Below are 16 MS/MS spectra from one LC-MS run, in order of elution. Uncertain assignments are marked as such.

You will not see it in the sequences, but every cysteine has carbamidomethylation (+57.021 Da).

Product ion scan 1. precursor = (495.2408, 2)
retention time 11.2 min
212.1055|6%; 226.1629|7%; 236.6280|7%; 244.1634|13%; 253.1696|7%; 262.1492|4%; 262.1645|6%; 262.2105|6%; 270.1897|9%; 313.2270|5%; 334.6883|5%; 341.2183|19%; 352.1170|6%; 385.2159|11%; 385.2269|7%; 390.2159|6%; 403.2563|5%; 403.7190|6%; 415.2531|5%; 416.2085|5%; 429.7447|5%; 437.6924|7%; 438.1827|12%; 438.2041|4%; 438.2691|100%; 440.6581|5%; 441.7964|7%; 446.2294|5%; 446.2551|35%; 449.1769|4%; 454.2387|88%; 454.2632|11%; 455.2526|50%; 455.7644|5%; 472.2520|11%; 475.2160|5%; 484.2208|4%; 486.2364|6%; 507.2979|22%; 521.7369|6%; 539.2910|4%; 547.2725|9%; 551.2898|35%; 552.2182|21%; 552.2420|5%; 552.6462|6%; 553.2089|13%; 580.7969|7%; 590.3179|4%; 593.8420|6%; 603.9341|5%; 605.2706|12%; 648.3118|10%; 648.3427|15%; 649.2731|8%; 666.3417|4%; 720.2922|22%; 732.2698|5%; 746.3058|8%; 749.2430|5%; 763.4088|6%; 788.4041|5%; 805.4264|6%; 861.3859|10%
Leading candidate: LRDS[+79.9663]PPPK
ID confidence: 0.99
Error: -7.3 ppm | Bond coverage: 5 of 7 | Source protein: Serine/threonine-protein kinase PAK 6 (PAK6, Q9NQU5)
Peak annotations: y4 at 438.2691, b4-H3PO4 at 454.2387, p-H3PO4++ at 446.2551, b5-H3PO4 at 551.2898, y6 at 720.2922, y5-H3PO4 at 507.2979, b4 at 552.2182, y3 at 341.2183, b6-H3PO4 at 648.3427, y2 at 244.1634, y5 at 605.2706, b3 at 385.2159, b2 at 270.1897, b5 at 649.2731, b2-NH3 at 253.1696, p-H2O++ at 486.2364

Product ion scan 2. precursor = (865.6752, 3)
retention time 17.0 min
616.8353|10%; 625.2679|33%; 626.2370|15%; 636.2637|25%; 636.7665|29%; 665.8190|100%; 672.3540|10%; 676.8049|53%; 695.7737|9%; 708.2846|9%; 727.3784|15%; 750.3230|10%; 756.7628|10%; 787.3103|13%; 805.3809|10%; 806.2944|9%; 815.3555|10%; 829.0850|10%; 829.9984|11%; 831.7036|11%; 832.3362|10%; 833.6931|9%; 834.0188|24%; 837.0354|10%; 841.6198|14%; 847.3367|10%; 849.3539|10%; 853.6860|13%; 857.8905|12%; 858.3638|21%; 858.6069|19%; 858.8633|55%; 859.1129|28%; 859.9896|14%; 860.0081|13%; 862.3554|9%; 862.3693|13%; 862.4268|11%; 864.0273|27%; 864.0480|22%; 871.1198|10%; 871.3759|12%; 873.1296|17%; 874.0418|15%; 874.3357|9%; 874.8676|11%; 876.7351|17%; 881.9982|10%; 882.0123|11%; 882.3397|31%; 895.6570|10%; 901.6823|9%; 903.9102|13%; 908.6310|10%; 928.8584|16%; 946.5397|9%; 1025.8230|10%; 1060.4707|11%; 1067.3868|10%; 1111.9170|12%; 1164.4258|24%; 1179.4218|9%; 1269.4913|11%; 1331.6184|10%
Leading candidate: RPSTAVDEEDEDSPSECHT[+79.9663]PEK
ID confidence: 0.45
Other contenders: RPSTAVDEEDEDSPS[+79.9663]ECHTPEK (prob. 0.10)
Peak annotations for the leading candidate: y9 at 1164.4258, y10++ at 626.2370, b7 at 727.3784, p-NH3+++ at 860.0081, b19++ at 1111.9170, y8 at 1067.3868

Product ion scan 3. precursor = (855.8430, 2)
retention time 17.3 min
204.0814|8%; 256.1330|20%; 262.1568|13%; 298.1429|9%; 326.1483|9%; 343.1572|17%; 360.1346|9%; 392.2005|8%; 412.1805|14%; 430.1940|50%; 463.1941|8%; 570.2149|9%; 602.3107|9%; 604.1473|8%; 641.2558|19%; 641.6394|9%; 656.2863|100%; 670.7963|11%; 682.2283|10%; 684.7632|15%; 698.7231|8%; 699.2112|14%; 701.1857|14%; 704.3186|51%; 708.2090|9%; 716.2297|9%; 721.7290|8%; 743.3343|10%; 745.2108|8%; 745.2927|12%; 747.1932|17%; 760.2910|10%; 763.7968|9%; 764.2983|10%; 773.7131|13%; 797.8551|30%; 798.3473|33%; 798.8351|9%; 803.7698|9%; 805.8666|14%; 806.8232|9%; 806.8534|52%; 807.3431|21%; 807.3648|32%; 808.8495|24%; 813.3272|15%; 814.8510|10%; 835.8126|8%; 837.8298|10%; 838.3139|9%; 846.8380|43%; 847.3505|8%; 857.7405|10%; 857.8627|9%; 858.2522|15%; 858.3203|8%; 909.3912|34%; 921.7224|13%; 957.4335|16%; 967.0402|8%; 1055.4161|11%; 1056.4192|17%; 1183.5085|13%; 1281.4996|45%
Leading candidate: SPASSPEPSS[+79.9663]PESESR
ID confidence: 0.65
Other contenders: SPASSPEPS[+79.9663]SPESESR (prob. 0.25)
Source protein: PH and SEC7 domain-containing protein 4 (PSD4, Q8NDX1)
Peak annotations for the leading candidate: b7 at 656.2863, p-H3PO4++ at 806.8534, y6 at 704.3186, b5 at 430.1940, y11 at 1281.4996, p-H2O++ at 846.8380, b10-H3PO4 at 909.3912, b3 at 256.1330, y11++ at 641.2558, b4 at 343.1572, y9-H3PO4 at 957.4335, y12++ at 684.7632, b5-H2O at 412.1805, y11-H3PO4 at 1183.5085, y9 at 1055.4161, y14++ M+1 at 764.2983, y14++ at 763.7968

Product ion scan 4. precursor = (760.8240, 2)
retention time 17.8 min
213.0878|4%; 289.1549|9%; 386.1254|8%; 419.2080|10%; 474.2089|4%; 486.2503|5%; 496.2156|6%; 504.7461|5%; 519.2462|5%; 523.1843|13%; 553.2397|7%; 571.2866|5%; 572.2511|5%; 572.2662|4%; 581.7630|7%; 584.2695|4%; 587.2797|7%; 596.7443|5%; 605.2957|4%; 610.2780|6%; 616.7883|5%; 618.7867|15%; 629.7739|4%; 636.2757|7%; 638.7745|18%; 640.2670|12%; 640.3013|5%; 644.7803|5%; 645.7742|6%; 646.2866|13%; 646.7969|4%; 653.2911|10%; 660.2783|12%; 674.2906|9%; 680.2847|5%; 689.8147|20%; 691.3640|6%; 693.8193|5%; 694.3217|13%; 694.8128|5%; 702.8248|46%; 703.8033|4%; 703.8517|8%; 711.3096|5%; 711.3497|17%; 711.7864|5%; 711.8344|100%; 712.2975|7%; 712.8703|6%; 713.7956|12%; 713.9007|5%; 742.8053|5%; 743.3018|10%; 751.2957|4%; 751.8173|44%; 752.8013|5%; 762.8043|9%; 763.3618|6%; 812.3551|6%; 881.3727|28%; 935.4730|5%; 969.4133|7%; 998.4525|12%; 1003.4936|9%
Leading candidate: GSSPSHSATSVHTS[+79.9663]V
ID confidence: 0.95
Other contenders: GSSPSHSATSVHT[+79.9663]SV (prob. 0.05)
Error: +2.0 ppm | Bond coverage: 8 of 14 | Source protein: Phosphatidylinositol-3-phosphate phosphatase MTMR1 (MTMR1, Q13613)
Peak annotations for the leading candidate: p-H3PO4++ at 711.8344, p-H2O++ at 751.8173, y8 at 881.3727, b13++ at 618.7867, y4 at 523.1843, b11 at 998.4525, b7 at 640.2670, b14-H3PO4++ at 653.2911, y3 at 386.1254, b6 at 553.2397, y12-H2O++ at 636.2757, b9 at 812.3551, b8 at 711.3096, y11++ at 596.7443

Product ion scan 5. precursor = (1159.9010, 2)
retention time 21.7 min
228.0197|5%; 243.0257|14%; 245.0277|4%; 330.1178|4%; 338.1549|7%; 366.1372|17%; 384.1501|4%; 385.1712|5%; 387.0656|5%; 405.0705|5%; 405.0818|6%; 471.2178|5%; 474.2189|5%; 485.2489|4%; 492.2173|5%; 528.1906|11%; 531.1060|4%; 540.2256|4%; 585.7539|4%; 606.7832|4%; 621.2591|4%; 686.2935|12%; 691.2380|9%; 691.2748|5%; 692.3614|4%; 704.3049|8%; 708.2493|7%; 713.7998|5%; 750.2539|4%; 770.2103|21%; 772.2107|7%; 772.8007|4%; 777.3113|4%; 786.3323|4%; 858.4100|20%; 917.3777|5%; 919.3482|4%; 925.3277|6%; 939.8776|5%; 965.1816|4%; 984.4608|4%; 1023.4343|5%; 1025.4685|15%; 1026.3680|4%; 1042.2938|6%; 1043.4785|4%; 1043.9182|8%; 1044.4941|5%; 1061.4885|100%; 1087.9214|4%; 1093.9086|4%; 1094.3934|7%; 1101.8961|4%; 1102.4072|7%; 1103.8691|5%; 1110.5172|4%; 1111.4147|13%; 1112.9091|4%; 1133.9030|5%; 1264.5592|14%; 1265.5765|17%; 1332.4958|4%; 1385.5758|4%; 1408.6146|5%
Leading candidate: EVGSTETSQDGDAS[+79.9663]SS[+79.9663]EGEMR
ID confidence: 0.50
Other contenders: EVGSTETSQDGDAS[+79.9663]S[+79.9663]SEGEMR (prob. 0.30)
Peak annotations for the leading candidate: b7-H2O at 686.2935, b7 at 704.3049, y8 at 1042.2938, y4 at 492.2173, b5 at 474.2189, y5 at 621.2591, y7-H3PO4 at 777.3113

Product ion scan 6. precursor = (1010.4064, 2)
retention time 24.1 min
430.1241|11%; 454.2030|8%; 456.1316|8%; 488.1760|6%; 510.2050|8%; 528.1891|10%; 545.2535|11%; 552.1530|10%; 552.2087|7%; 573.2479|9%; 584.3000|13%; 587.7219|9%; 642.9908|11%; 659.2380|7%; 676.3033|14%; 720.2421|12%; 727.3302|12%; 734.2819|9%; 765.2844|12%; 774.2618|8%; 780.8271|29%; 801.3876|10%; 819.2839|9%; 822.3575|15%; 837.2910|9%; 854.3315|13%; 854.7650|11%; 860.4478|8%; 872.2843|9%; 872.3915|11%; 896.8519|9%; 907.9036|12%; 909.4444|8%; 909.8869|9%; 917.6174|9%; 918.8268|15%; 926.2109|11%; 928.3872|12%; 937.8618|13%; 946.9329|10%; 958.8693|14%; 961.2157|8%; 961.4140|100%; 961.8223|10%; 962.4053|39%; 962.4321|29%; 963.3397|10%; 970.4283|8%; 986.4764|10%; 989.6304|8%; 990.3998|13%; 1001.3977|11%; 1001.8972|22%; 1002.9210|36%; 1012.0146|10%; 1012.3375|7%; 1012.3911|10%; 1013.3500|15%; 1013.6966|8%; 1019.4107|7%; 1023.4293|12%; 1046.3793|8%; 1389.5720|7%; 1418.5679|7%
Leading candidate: SDEQLSSLDRDS[+79.9663]GQCSR
ID confidence: 0.35
Other contenders: SDEQLSSLDRDSGQCS[+79.9663]R (prob. 0.20)
Peak annotations for the leading candidate: p-H3PO4++ at 961.4140, y13++ at 780.8271, p-NH3++ at 1001.8972, p-H2O++ at 1001.3977, a5 at 545.2535, b5 at 573.2479, y6 at 774.2618

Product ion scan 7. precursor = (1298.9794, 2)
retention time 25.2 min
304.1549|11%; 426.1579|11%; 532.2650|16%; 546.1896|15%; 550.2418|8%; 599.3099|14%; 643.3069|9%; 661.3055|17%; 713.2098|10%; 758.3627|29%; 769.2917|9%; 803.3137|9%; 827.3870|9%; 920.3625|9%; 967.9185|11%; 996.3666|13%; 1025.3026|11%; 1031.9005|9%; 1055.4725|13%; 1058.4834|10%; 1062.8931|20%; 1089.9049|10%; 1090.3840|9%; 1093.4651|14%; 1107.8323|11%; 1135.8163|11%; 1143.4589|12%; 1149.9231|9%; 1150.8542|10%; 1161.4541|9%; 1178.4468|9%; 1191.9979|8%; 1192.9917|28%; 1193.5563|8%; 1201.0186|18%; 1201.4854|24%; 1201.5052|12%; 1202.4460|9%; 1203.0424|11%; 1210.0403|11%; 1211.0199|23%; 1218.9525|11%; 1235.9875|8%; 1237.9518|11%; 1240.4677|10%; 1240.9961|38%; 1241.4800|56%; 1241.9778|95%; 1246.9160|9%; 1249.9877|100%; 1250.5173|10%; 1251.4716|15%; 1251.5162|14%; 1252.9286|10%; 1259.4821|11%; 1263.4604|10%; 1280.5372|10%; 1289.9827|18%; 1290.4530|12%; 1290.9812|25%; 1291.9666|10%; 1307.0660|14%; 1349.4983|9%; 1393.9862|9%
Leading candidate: SESDGNPTTEDESS[+79.9663]RS[+79.9663]PEDLER
ID confidence: 0.30
Other contenders: S[+79.9663]ESDGNPTTEDESSRS[+79.9663]PEDLER (prob. 0.20); SESDGNPTTEDES[+79.9663]SRS[+79.9663]PEDLER (prob. 0.15); SES[+79.9663]DGNPTTEDESSRS[+79.9663]PEDLER (prob. 0.05)
Peak annotations for the leading candidate: p-H3PO4++ at 1249.9877, y6 at 758.3627, p-H2O++ at 1289.9827, y5 at 661.3055, y4 at 532.2650, p-NH3++ at 1290.4530, y2 at 304.1549, y18++ at 1089.9049, b13 at 1349.4983, y5-H2O at 643.3069, y7-H3PO4 at 827.3870

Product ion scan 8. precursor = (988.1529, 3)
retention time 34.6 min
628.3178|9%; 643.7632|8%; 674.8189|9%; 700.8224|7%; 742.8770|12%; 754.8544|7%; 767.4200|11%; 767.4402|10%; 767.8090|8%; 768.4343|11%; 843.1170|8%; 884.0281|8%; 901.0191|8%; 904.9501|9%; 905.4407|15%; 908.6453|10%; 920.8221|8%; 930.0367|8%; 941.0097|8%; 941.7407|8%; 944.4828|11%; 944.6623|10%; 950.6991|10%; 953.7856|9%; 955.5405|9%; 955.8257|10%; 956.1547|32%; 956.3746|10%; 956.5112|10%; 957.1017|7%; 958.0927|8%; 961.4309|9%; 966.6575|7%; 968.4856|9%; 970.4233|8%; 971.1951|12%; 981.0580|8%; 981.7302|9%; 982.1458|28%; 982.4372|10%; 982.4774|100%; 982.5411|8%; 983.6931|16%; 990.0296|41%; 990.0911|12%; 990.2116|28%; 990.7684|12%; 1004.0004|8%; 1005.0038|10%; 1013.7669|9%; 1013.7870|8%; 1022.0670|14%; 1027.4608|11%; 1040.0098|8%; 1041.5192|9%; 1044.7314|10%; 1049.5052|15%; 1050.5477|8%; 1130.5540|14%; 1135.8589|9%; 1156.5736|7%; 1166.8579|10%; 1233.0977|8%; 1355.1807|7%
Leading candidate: QQQLEEEAAKPPEPEKPVS[+79.9663]PPPIESK
ID confidence: 0.60
Peak annotations: p-NH3+++ at 982.4774, p-H2O+++ at 982.1458, b19-H3PO4++ at 1049.5052, y10 at 1130.5540, y13++ at 742.8770, b9 at 1027.4608, y7 at 767.4200, y17++ at 968.4856, y18++ at 1004.0004, y22++ at 1233.0977

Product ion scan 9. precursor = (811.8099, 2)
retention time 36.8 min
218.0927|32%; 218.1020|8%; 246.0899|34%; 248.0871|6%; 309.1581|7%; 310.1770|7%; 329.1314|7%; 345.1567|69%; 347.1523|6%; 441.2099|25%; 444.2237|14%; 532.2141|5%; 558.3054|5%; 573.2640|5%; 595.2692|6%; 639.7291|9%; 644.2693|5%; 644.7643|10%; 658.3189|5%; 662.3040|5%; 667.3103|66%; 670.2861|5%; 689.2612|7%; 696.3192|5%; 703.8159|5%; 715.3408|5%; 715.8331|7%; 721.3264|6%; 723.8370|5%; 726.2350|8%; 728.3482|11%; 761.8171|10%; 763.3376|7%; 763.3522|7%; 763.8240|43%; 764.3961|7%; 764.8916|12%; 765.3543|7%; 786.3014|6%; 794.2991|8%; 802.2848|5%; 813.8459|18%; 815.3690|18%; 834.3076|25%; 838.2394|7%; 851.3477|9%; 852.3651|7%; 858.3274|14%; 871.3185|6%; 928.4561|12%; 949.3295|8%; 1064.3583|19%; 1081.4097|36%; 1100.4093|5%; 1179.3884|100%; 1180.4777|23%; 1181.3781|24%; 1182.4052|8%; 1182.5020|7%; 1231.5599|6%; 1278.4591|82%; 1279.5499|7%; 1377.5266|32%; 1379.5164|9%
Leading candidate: NMVVDDDS[+79.9663]PEMYK
ID confidence: 0.99
Error: +0.7 ppm | Bond coverage: 9 of 12 | Source protein: Nexilin (NEXN, Q0ZGT2)
Peak annotations: y9 at 1179.3884, y10 at 1278.4591, b3 at 345.1567, y5 at 667.3103, y9-H3PO4 at 1081.4097, b2 at 246.0899, a2 at 218.0927, y11 at 1377.5266, y3 at 441.2099, y6 at 834.3076, y10-H3PO4 at 1180.4777, y8 at 1064.3583, b8-H3PO4 at 858.3274, b4 at 444.2237, y7-H3PO4 at 851.3477, y10++ at 639.7291, y7 at 949.3295, b10 at 1182.4052, y2 at 310.1770, y11-H3PO4 at 1279.5499, y11++ at 689.2612

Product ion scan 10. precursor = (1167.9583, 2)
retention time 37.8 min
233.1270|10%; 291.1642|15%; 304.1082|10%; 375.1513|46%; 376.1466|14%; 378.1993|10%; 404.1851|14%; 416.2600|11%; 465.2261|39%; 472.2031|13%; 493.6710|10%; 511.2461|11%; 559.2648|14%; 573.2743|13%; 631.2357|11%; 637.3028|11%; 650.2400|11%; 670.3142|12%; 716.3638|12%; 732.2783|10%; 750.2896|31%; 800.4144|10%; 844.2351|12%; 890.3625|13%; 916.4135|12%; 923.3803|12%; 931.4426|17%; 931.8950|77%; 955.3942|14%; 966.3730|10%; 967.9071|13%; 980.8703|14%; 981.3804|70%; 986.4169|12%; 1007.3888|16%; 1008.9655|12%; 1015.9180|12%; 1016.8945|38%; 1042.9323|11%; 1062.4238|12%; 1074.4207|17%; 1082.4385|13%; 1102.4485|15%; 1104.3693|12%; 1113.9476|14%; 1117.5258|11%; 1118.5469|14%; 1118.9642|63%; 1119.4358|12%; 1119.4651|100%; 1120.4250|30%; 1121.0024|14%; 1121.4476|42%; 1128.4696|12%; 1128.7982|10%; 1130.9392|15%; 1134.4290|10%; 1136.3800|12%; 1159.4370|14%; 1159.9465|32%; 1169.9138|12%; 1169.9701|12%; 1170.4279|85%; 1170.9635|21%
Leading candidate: TSDAPYDS[+79.9663]ADDWSEHISSSGK
ID confidence: 0.99
Error: +2.5 ppm | Bond coverage: 9 of 20 | Source protein: WW domain-containing adapter protein with coiled-coil (WAC, Q9BTA9)
Peak annotations: p-H3PO4++ M+1 at 1119.4651, y17-H3PO4++ at 931.8950, p-H3PO4++ at 1118.9642, b4 at 375.1513, y5 at 465.2261, p-NH3++ M+1 at 1159.9465, b7 at 750.2896, b11-H3PO4 at 1120.4250, y9 at 931.4426, y18-H2O++ at 1007.3888, y3 at 291.1642, y10++ at 559.2648, PYD internal at 376.1466, p-NH3++ at 1159.4370, y17++ at 980.8703, b5 at 472.2031, b9-H3PO4 at 890.3625, y10 at 1117.5258, b7-H2O at 732.2783, b3 at 304.1082, y4 at 378.1993

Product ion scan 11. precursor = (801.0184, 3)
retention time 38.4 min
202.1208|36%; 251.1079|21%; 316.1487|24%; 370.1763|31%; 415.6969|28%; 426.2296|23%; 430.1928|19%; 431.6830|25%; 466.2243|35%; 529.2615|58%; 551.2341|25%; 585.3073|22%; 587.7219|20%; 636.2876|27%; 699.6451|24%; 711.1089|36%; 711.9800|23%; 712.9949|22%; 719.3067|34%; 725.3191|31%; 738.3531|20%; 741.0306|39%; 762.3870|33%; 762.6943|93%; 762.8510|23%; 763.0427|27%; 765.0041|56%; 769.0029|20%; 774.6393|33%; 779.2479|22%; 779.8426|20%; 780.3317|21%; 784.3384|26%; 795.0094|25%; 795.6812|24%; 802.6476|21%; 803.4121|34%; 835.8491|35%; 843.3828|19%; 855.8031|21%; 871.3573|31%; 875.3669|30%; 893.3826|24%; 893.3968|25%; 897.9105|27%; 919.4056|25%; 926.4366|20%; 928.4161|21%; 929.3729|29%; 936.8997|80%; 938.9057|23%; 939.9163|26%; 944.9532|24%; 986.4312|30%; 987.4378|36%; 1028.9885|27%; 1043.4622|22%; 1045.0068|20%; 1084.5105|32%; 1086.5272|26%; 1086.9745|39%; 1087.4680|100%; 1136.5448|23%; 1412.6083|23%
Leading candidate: DLSNVSNIHSSFATS[+79.9663]PTGASNSK
ID confidence: 0.65
Other contenders: DLSNVSNIHSSFAT[+79.9663]SPTGASNSK (prob. 0.05); DLSNVSNIHSSFATSPTGASNS[+79.9663]K (prob. 0.05)
Peak annotations for the leading candidate: y21++ M+1 at 1087.4680, y18++ at 936.8997, b5 at 529.2615, y21++ at 1086.9745, y10-H3PO4++ at 466.2243, y19++ at 986.4312, y9-H3PO4++ at 415.6969, p-H2O+++ at 795.0094, y17++ at 893.3968, b3 at 316.1487, b11-H2O at 1136.5448, y20++ at 1043.4622, y15++ at 779.8426, b4 at 430.1928

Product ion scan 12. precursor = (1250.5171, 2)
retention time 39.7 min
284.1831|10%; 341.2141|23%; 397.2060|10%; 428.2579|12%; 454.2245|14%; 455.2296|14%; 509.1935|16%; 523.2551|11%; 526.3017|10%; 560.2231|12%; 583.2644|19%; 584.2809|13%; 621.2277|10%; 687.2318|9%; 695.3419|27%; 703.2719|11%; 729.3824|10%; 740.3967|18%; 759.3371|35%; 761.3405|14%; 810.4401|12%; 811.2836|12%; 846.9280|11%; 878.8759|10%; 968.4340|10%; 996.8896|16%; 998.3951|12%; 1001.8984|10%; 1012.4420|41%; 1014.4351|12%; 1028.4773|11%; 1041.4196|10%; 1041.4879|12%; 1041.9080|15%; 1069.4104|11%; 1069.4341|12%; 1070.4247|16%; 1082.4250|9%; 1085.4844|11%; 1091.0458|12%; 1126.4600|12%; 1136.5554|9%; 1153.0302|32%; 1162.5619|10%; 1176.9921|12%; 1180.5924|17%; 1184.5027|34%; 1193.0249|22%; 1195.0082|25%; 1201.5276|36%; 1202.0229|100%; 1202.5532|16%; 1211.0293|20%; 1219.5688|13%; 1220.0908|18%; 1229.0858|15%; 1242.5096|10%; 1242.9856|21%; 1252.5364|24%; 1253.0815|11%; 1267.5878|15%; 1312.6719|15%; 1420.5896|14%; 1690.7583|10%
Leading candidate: SYIGSNHS[+79.9663]SLGSMSPSNMEGYSK
ID confidence: 0.60
Other contenders: SYIGSNHSS[+79.9663]LGSMSPSNMEGYSK (prob. 0.15); SYIGSNHSSLGSMS[+79.9663]PSNMEGYSK (prob. 0.10)
Source protein: Coxsackievirus and adenovirus receptor (CXADR, P78310)
Peak annotations for the leading candidate: p-H3PO4++ M+1 at 1202.0229, y9 at 1012.4420, p-H3PO4++ at 1201.5276, b7 at 759.3371, y5 at 583.2644, y18++ at 996.8896, y4 at 454.2245, b10 at 1126.4600, b10-H3PO4 at 1028.4773, b11-H3PO4 at 1085.4844, y3 at 397.2060, y10-NH3 at 1082.4250

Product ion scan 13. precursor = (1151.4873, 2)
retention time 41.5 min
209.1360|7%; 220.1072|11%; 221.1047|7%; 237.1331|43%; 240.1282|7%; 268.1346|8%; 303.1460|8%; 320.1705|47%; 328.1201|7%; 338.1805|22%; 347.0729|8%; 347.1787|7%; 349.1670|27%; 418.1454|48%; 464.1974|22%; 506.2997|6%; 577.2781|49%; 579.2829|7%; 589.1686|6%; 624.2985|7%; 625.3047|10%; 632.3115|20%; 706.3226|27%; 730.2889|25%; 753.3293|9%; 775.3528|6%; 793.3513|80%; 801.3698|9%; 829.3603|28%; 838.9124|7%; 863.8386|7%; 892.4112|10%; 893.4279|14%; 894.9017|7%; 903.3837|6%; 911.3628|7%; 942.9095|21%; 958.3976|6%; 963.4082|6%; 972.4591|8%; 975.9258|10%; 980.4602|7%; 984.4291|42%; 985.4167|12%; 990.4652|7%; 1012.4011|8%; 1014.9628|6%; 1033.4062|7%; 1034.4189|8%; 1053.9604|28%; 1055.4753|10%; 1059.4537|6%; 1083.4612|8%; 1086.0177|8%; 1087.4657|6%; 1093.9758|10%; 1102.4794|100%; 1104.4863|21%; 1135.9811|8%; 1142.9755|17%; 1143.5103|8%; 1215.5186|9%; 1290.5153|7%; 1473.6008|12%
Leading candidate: VHT[+79.9663]PSGAVEECYVSELDSDK
ID confidence: 0.80
Other contenders: VHTPS[+79.9663]GAVEECYVSELDSDK (prob. 0.20)
Source protein: Filamin-C (FLNC, Q14315)
Peak annotations for the leading candidate: p-H3PO4++ at 1102.4794, y7 at 793.3513, y5 at 577.2781, b3 at 418.1454, b3-H3PO4 at 320.1705, b2 at 237.1331, y18-H3PO4++ at 984.4291, b8 at 829.3603, y6 at 706.3226, y3 at 349.1670, b7 at 730.2889, y4 at 464.1974, y17++ at 942.9095, b7-H3PO4 at 632.3115, p-NH3++ at 1142.9755, y12 at 1473.6008, y8 at 892.4112, y9 at 1055.4753, y10 at 1215.5186, a2 at 209.1360, y18++ at 1033.4062, y7-H2O at 775.3528, b9 at 958.3976

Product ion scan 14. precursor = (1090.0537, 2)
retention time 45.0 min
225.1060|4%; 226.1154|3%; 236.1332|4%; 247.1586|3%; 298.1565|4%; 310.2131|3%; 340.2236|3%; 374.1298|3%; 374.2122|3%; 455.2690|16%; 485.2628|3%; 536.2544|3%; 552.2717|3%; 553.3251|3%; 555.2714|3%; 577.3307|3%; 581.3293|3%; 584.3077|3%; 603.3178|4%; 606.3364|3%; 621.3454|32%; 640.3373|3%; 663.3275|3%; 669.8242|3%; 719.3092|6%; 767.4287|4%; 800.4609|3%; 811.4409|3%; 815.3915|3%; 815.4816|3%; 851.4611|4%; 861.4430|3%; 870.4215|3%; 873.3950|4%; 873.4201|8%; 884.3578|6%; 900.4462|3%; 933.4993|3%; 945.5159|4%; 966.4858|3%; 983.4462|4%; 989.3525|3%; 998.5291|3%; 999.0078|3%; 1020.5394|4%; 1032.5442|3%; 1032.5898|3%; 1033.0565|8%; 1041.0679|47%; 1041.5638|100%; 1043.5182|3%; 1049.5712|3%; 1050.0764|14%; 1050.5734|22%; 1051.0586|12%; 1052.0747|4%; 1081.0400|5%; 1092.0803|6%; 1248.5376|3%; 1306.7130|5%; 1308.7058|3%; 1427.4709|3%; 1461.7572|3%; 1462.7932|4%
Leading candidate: LQGRPS[+79.9663]PGPPAPEQLLSQAR
ID confidence: 0.90
Error: -0.8 ppm | Bond coverage: 5 of 19 | Source protein: Nitric oxide synthase 3 (NOS3, P29474)
Peak annotations: y9 at 1041.5638, p-H3PO4++ at 1041.0679, b6-H3PO4 at 621.3454, b4 at 455.2690, p-H2O++ at 1081.0400, y12 at 1306.7130, b8 at 873.3950, y3 at 374.2122, PEQLL internal at 581.3293, b10-H3PO4++ at 485.2628, y7 at 815.4816

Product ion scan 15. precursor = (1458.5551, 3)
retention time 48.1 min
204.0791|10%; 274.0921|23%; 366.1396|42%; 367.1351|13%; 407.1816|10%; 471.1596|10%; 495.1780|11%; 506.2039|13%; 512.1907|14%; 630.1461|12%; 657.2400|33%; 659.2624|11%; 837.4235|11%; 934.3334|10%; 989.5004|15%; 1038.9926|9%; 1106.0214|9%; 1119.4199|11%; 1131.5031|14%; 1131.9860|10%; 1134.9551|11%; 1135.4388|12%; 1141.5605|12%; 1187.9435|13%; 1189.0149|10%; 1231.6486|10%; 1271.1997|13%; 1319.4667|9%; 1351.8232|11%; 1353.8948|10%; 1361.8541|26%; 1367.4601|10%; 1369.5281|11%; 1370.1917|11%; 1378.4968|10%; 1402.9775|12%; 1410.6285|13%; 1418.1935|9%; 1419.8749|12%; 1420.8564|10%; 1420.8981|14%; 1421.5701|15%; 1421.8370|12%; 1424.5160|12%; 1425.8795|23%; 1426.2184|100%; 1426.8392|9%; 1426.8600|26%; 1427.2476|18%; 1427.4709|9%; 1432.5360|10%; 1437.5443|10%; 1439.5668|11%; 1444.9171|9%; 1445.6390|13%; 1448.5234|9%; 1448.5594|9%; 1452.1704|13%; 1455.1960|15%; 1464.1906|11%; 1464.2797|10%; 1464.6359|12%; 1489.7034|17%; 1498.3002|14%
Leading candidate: M[+15.9949]ES[+79.9663]EGGADDS[+79.9663]AEEGDLLDDDDNEDRGDDQLELIKDDEK
ID confidence: 0.60
Peak annotations: p-H3PO4+++ M+1 at 1426.2184, p-H3PO4+++ at 1425.8795, y8 at 989.5004, y19++ at 1131.5031, y25++ at 1445.6390, y4 at 506.2039, b5 at 630.1461, y14++ at 837.4235, y20++ at 1189.0149

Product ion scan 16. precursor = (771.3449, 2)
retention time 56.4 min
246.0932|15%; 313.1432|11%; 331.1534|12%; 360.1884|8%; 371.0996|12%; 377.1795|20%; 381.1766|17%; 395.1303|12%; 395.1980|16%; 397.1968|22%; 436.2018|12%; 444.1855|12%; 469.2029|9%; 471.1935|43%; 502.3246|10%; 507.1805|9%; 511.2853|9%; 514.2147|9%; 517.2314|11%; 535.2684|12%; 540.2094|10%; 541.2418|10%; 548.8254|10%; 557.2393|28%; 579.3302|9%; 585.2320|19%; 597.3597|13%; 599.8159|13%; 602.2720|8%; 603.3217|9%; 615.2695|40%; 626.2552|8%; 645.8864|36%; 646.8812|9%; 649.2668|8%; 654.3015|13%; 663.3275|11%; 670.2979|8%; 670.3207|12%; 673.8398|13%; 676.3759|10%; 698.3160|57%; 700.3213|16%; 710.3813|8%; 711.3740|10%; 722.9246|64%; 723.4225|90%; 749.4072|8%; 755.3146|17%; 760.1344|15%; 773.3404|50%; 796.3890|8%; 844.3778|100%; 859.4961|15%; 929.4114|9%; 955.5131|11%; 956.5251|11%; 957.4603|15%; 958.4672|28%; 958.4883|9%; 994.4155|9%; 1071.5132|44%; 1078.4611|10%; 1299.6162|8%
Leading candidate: [-17.0265]-QDLMNIAGTTLS[+79.9663]SK
ID confidence: 0.35
Other contenders: [-17.0265]-QDLMNIAGTTLSS[+79.9663]K (prob. 0.35); [-17.0265]-QDLMNIAGTT[+79.9663]LSSK (prob. 0.15)
Source protein: T-complex protein 1 subunit beta (CCT2, P78371)
Peak annotations for the leading candidate: y8 at 844.3778, b6 at 698.3160, y7 at 773.3404, y10 at 1071.5132, b4 at 471.1935, y5 at 615.2695, a5 at 557.2393, b5 at 585.2320, y9 at 957.4603, a6 at 670.3207

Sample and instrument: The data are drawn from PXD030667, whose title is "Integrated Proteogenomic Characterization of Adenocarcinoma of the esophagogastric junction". In terms of species, the sample is from Homo sapiens. Proteogenomic study of adenocarcinoma of the esophagogastric junction (AEG), profiling the proteome and phosphoproteome of tumor tissues and paired normal adjacent tissues from 103 untreated patients. Tumor versus normal differences and proteomic subtypes of tumors were examined. Digestion protease: trypsin. Mass spectrometer: autoflex.